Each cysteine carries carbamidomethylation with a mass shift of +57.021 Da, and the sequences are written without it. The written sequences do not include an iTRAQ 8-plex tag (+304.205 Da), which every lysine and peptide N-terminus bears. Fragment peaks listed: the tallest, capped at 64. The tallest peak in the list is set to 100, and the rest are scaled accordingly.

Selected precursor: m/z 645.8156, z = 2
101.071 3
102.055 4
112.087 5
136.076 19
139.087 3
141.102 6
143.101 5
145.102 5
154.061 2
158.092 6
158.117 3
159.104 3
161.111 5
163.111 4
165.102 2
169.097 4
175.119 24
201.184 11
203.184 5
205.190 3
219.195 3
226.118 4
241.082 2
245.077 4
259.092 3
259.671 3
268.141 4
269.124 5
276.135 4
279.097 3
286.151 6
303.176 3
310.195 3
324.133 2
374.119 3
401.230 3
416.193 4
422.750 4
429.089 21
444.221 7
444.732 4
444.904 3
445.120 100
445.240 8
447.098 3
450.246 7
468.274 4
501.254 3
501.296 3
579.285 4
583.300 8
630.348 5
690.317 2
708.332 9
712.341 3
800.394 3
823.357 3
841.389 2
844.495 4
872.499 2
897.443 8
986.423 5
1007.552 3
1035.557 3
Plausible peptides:
* YDEEFQR (confidence 0.99)
Calculated mass: 1289.6195 Da
Mass error: -2.2 ppm
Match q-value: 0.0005
Protein: Exportin-2 (Cse1l, A0ABK0L107)
Location: 282-288
Observed mass: 1289.617 Da
Order taken from the database: none
Interpreted peaks:
101.07	imm. Q
102.06	imm. E
112.09	imm. R-NH3
136.08	imm. Y
158.09	y1-NH3+
175.12	y1+
286.15	y2-NH3+
303.18	y2+
374.12	internal DEE
450.25	y3+
468.27	b1+
579.29	y4+
583.30	b2+
690.32	y5-H2O+
708.33	y5+
712.34	b3+
823.36	y6+
841.39	b4+

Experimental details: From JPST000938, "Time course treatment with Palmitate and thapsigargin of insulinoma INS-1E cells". Material from Rattus rattus was analysed. Experimental condition: material: INS-1E insulinoma cells; strain: INS-1E. The sample was digested using trypsin. For these measurements the instrument was LTQ Orbitrap Velos and fragmentation was done by HCD.